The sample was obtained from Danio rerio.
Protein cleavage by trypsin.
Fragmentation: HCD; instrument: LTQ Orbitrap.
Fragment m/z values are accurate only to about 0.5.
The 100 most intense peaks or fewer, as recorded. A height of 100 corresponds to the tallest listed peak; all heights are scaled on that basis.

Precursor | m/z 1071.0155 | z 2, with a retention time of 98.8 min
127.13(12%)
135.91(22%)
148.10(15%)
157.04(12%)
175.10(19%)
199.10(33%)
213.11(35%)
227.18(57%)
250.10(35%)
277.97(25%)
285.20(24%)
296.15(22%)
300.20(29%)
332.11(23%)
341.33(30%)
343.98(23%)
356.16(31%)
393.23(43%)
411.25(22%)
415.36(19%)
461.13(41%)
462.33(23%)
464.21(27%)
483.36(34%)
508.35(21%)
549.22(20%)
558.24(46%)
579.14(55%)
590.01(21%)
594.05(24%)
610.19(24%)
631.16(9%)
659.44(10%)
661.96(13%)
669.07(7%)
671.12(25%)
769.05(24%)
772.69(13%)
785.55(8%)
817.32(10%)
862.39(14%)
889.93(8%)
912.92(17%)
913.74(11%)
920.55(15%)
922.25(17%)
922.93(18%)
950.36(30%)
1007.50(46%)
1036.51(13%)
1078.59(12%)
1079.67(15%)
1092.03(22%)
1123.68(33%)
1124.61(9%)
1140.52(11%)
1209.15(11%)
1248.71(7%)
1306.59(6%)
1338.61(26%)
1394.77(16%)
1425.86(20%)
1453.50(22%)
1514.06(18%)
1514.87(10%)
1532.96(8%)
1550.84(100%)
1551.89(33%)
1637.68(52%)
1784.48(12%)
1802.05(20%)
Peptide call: ILNYSPDMEASLIDDAFAR, 0.99
Mods: none | Calculated mass: 2140.0147 Da | Precursor mass error: +0.8 ppm | Bond coverage: 13 of 18 | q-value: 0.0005 | Source protein: Matrix metalloproteinase-9 (mmp9, Q7T317) | Species: Danio rerio | Measured neutral mass: 2140.016 Da | Residues the ladder does not order: M8-E9, L12-D14, F17-A18
Fragment annotation:
m/z 157.04: y1-H2O
m/z 175.10: y1
m/z 199.10: a2
m/z 227.18: b2
m/z 341.33: b3
m/z 393.23: y3
m/z 464.21: y4
m/z 579.14: y5
m/z 920.55: y8
m/z 1007.50: y9
m/z 1078.59: y10
m/z 1306.59: a12
m/z 1338.61: y12
m/z 1453.50: y13
m/z 1550.84: y14
m/z 1551.89: y14+i
m/z 1637.68: y15